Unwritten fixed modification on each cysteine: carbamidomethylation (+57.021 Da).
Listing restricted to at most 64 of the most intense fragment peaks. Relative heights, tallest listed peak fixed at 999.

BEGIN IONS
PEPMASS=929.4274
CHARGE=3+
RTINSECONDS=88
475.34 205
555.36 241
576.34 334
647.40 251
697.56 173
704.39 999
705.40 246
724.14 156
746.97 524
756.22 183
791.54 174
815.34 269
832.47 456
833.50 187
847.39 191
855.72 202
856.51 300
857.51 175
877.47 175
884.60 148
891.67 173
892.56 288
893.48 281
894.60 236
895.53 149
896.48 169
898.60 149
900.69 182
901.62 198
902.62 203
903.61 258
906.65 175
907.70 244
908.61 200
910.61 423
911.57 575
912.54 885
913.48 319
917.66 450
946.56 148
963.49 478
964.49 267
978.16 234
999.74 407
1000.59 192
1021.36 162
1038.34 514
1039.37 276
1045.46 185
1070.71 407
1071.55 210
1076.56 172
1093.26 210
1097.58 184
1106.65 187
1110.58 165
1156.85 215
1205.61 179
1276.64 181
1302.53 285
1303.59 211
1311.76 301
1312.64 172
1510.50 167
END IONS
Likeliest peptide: WM[+15.9949]M[+15.9949]DQSNIGSGATVAELMQGATNTLK
Posterior probability: 90%
Other candidates: -
Modifications: oxidation on M2 and oxidation on M3 | Monoisotopic mass: 2785.2721 Da | Error: -4.2 ppm | Matched intensity: 48% | Observed mass: 2785.260 Da
Matched peaks: y4 = 475.34, y5 = 576.34, y6 = 647.40, y7 = 704.39, y8 = 832.47, y9 = 963.49, y10 = 1076.56, y11 = 1205.61, y12 = 1276.64, b5 = 724.14, b8 = 1038.34, b14 = 1510.50, b15^2 = 791.54, b17^2 = 912.54, b18^2 = 978.16, b20^2 = 1070.71, b22^2 = 1156.85, b8-17 = 1021.36, b14-18^2 = 746.97, b17-18^2 = 903.61, b25-18^2 = 1311.76, y7 isotope = 705.40, y8 isotope = 833.50, y9 isotope = 964.49, b8 isotope = 1039.37

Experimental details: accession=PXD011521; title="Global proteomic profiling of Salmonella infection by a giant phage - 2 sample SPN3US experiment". The peptides result from digestion with trypsin. The instrument used was LTQ Orbitrap Velos. Low-resolution MS/MS; allow 0.5 m/z on fragment masses.